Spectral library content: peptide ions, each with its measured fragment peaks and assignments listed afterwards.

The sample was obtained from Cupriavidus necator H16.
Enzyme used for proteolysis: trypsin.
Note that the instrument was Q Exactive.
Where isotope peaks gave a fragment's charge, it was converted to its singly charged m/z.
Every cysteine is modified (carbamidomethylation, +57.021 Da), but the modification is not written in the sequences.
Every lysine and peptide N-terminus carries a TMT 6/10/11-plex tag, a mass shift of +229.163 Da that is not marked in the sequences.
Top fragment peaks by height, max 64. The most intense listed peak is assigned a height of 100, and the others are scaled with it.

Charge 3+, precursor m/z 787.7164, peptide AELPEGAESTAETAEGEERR
'102.056': 5 = immonium E
'112.088': 5 = immonium R-NH3
'166.115': 7 = y2^2
'171.077': 2
'173.093': 3 = int TA
'173.151': 2
'175.120': 16 = y1
'199.109': 3 = int PE-CO
'201.088': 3 = int AE
'227.104': 4 = int PE
'230.172': 14 = tag ion
'230.636': 5 = y3^2
'256.131': 3
'273.214': 4 = a1
'284.126': 5 = int PEG
'301.209': 5 = b1
'331.222': 5 = y2
'355.163': 2 = int PEGA
'376.278': 4
'402.222': 3
'402.258': 4 = a2
'426.237': 2
'430.252': 19 = b2
'473.331': 7
'484.206': 3 = int PEGAE
'515.342': 4 = a3
'543.336': 26 = b3
'629.303': 3 = y5-NH3
'631.400': 4
'640.390': 3 = b4
'646.330': 14 = y5
'657.380': 3
'758.343': 3 = y6-NH3
'769.432': 13 = b5
'826.455': 22 = b6
'829.383': 4 = y7-NH3
'846.411': 4 = y7
'869.490': 4
'873.504': 2
'897.491': 16 = b7
'930.432': 5 = y8-NH3
'947.459': 10 = y8
'1026.533': 9 = b8
'1036.568': 2
'1059.474': 3 = y9-NH3
'1076.503': 3 = y9
'1130.516': 3 = y10-NH3
'1147.539': 4 = y10
'1248.589': 3 = y11
'1335.619': 8 = y12
'1418.809': 3
'1573.933': 28
'1592.719': 8 = y15
'1801.797': 3 = y17-NH3
'1818.816': 13 = y17
'1931.901': 5 = y18
'2060.942': 3 = y19
'2131.981': 2
'2187.024': 4 = b19
'2188.998': 2
'2206.024': 27
'2317.128': 5
'2343.131': 9
'2361.147': 100 = precursor
Probability: 0.99

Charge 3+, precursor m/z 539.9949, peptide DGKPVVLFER
'102.056': 6 = immonium E
'110.072': 3
'112.088': 6 = immonium R-NH3
'115.088': 6
'116.072': 5
'120.082': 13 = immonium F
'136.077': 27
'158.094': 9 = y1-NH3
'169.135': 4
'173.151': 5
'175.120': 44 = y1
'186.154': 4
'226.120': 8 = y3^2
'230.172': 35 = tag ion
'257.161': 4
'345.200': 7 = b1
'376.278': 16
'401.726': 8
'487.274': 6
'496.290': 3
'513.315': 15
'513.341': 3
'513.842': 5
'600.357': 8
'605.360': 4
'610.391': 7
'654.371': 4
'676.381': 8
'684.370': 4
'694.909': 4
'723.425': 4
'731.487': 7 = a3
'732.887': 5
'759.481': 8 = b3
'763.420': 5
'789.467': 5
'813.412': 8
'830.440': 12
'859.507': 9 = y7
'915.521': 5
'927.608': 9 = a5
'943.526': 10
'955.603': 17 = b5
'964.615': 3
'1047.550': 3
'1054.671': 27 = b6
'1077.701': 10
'1078.598': 32
'1106.588': 19
'1119.669': 7
'1139.761': 4 = a7
'1167.755': 18 = b7
'1203.645': 4
'1220.670': 3
'1273.788': 16 = y9
'1303.704': 7
'1307.742': 5
'1309.736': 11
'1314.827': 4 = b8
'1331.699': 10
'1443.868': 4 = b9
'1459.841': 3
'1462.865': 67
'1617.981': 100 = precursor
Probability: 0.99

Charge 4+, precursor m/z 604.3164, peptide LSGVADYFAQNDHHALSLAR
'101.072': 3 = immonium Q
'110.072': 12 = immonium H
'119.050': 2
'120.082': 38 = immonium F
'136.077': 51 = immonium Y
'158.093': 2 = y1-NH3
'175.120': 11 = y1
'187.073': 4 = int AD
'191.119': 3
'200.104': 3 = int AQ
'230.172': 14 = tag ion
'246.157': 2 = y2
'251.104': 7 = int DY-CO
'279.099': 2 = int DY
'283.146': 3
'315.261': 2 = a1
'343.256': 5 = b1
'367.232': 3
'376.278': 5
'430.289': 4 = b2
'446.274': 6 = y4
'480.316': 4
'487.310': 22 = b3
'558.384': 6 = a4
'559.355': 6 = y5
'565.406': 2
'584.293': 3
'586.379': 22 = b4
'593.399': 8
'622.320': 3 = y11-H2O^2
'630.395': 16 = y6
'657.416': 8 = b5
'697.377': 4
'706.484': 4
'767.455': 19 = y7
'770.896': 3
'772.442': 37 = b6
'787.396': 7
'796.445': 3
'900.477': 4
'904.514': 13 = y8
'907.514': 2 = a7
'935.505': 6 = b7
'1013.565': 2
'1019.540': 3 = y9
'1133.585': 8 = y10
'1166.677': 3
'1178.669': 2
'1226.607': 3
'1244.620': 8 = y11-NH3
'1261.640': 3 = y11
'1282.719': 4
'1297.642': 2
'1314.665': 4 = y12-H2O
'1332.680': 15 = y12
'1425.758': 5
'1453.776': 4
'1462.726': 2 = y13-NH3
'1479.749': 8 = y13
'1581.873': 2
'1639.859': 2
'1655.914': 30
'1793.034': 2
'1811.035': 100
Probability: 0.99